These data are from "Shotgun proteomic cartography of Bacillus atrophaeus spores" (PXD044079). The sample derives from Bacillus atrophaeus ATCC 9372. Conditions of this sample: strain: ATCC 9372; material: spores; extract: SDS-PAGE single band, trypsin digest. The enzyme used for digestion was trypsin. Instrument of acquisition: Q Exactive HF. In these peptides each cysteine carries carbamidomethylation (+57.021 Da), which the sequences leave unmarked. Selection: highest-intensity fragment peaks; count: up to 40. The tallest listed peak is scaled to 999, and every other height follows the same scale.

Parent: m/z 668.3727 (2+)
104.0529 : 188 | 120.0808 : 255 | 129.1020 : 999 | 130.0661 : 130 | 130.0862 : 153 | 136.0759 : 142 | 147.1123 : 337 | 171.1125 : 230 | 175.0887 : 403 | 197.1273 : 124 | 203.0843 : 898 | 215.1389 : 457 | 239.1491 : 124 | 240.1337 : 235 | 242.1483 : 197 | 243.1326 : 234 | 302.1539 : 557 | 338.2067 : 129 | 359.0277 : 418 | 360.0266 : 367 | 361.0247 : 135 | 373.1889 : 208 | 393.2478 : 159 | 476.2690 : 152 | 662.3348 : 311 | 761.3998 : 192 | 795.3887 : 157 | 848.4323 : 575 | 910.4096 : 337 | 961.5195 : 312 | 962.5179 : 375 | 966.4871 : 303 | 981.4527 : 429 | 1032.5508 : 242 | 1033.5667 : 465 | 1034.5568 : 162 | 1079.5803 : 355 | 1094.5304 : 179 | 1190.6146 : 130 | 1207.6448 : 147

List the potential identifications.
- KQLAEMIEFVK - 99%

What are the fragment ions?
104.0529 (imm. M), 120.0808 (imm. F), 129.1020 (y1-18), 130.0862 (y1-17), 147.1123 (y1), 239.1491 (b2-18), 240.1337 (b2-17), 393.2478 (y3), 966.4871 (y8), 1079.5803 (y9), 1190.6146 (y10-17), 1207.6448 (y10)
Probable second peptide in the scan: EIIADYEQDLK, charge 2, m/z 668.83; its peaks: 243.1326 (b2), 795.3887 (y6), 910.4096 (y7), 981.4527 (y8), 1094.5304 (y9)